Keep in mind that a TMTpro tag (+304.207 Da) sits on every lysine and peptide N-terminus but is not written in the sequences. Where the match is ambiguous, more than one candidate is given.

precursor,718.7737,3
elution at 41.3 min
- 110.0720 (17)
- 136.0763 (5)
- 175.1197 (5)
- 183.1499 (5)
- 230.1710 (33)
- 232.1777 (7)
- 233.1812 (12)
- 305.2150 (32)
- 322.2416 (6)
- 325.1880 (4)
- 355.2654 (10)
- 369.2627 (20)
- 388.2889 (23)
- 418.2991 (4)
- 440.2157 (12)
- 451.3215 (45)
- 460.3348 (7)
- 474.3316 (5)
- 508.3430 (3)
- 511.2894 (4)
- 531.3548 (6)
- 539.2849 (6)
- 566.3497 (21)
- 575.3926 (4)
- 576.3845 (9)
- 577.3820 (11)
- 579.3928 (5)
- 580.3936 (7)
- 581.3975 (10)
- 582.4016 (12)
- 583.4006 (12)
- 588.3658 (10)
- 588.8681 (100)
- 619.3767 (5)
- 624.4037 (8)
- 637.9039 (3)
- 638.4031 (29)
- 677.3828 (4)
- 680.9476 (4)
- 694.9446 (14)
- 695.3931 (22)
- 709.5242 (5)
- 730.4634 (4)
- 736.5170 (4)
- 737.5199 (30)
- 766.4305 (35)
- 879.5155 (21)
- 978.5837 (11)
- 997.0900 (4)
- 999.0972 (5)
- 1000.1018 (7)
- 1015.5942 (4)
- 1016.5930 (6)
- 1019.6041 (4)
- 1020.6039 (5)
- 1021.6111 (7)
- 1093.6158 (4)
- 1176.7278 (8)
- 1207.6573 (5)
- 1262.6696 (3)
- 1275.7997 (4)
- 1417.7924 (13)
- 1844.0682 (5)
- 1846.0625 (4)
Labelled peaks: 588.8681 -> b5^2, 451.3215 -> y1, 766.4305 -> y4, 305.2150 -> tag ion, 737.5199 -> b1, 638.4031 -> b6^2, 695.3931 -> y3, 879.5155 -> y5, 566.3497 -> y2, 369.2627 -> b1^2, 694.9446 -> b7^2, 1417.7924 -> y10, 440.2157 -> int PIND, 978.5837 -> y6, 1176.7278 -> b5, 539.2849 -> int PINDV, 531.3548 -> b4^2, 709.5242 -> a1, 1207.6573 -> y8, 474.3316 -> b3^2, 1093.6158 -> y7, 325.1880 -> int PIN, 730.4634 -> b8^2, 1275.7997 -> b6, 677.3828 -> y3-18
Potential peptides:
* KPINDVLAEDK	99%
Mass error: +5.3 ppm; Matched intensity: 61%; Bond coverage: 9 of 10; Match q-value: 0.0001; Source protein: Small ribosomal subunit protein mS22 (Mrps22, Q9CXW2); Measured neutral mass: 2153.299 Da; Residues whose order the peaks leave open: P2-I3

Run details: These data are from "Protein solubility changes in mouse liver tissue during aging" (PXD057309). Organism: Mus musculus. Experimental condition: run type: fraction series; material: liver; fraction: 48. Proteins were subjected to digestion with trypsin. Acquisition details: instrument Orbitrap Exploris 480, fragmentation HCD.